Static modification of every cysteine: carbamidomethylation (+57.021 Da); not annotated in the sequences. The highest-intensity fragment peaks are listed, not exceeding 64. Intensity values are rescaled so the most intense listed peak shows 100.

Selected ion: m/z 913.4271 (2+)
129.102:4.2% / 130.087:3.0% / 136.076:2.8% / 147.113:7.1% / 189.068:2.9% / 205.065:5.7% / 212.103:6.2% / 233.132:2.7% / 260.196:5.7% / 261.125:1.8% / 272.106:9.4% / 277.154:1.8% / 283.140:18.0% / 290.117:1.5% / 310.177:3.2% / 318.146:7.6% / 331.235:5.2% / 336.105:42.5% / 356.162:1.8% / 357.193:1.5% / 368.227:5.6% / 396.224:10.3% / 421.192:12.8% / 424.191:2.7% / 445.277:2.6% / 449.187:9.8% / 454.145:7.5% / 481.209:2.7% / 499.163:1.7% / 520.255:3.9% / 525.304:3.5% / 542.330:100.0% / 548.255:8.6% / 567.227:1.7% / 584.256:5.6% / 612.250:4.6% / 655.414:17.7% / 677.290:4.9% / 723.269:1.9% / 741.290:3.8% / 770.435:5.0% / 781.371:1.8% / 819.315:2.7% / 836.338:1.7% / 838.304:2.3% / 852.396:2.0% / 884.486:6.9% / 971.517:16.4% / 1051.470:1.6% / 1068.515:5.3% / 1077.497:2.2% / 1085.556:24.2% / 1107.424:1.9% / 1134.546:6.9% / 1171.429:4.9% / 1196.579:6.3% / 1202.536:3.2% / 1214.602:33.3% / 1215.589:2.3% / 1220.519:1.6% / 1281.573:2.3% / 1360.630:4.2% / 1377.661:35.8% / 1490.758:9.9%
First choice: M(+15.99)GMLYENSNDIPNAIK (likely); else MGM(+15.99)LYENSNDIPNAIK (long shot)
Protein: SKT5 protein (SMACR_03533, A0A8S9A2K7); Observed mass: 1824.840 Da
Explained peaks (top candidate):
129.102:4.2% y1-H2O / 130.087:3.0% y1-NH3 / 136.076:2.8% immonium Y / 147.113:7.1% y1 / 189.068:2.9% int(GM) / 205.065:5.7% b2 / 212.103:6.2% int(PN) / 233.132:2.7% none / 260.196:5.7% y2 / 261.125:1.8% none / 272.106:9.4% b3-CH4SO / 277.154:1.8% int(LY) / 283.140:18.0% int(PNA) / 290.117:1.5% none / 310.177:3.2% none / 318.146:7.6% none / 331.235:5.2% y3 / 336.105:42.5% b3 / 356.162:1.8% none / 357.193:1.5% none / 368.227:5.6% none / 396.224:10.3% int(IPNA) / 421.192:12.8% a4 / 424.191:2.7% none / 445.277:2.6% y4 / 449.187:9.8% b4 / 454.145:7.5% none / 481.209:2.7% none / 499.163:1.7% none / 520.255:3.9% none / 525.304:3.5% y5-NH3 / 542.330:100.0% y5 / 548.255:8.6% b5-CH4SO / 567.227:1.7% none / 584.256:5.6% a5 / 612.250:4.6% b5 / 655.414:17.7% y6 / 677.290:4.9% none / 723.269:1.9% none / 741.290:3.8% b6 / 770.435:5.0% y7 / 781.371:1.8% none / 819.315:2.7% none / 836.338:1.7% none / 838.304:2.3% b7-NH3 / 852.396:2.0% none / 884.486:6.9% y8 / 971.517:16.4% y9 / 1051.470:1.6% none / 1068.515:5.3% none / 1077.497:2.2% none / 1085.556:24.2% y10 / 1107.424:1.9% none / 1134.546:6.9% none / 1171.429:4.9% b10 / 1196.579:6.3% y11-H2O / 1202.536:3.2% none / 1214.602:33.3% y11 / 1215.589:2.3% none / 1220.519:1.6% b11-CH4SO / 1281.573:2.3% none / 1360.630:4.2% y12-NH3 / 1377.661:35.8% y12 / 1490.758:9.9% y13
Probably mixed in: MASVQGGNPLDASTQM(+15.99)GPQADEVQYK, charge 3, m/z 913.42; its peaks: b3 (290.117), y2 (310.177), y6 (781.371), y10 (1134.546), y11 (1281.573)

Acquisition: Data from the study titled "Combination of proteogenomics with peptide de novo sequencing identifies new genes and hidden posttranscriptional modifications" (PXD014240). Taxonomy: Sordaria macrospora. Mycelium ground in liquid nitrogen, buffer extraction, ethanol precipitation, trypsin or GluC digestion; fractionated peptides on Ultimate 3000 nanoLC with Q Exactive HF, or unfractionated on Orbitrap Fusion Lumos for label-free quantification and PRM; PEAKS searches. Sample conditions: strain: R19027 (wild type); genotype: wild type; genome: PRJNA391581; material: mycelium; time: 7 days; medium: BMM liquid medium; method: trypsin digestion, pH 8. The protease here was trypsin.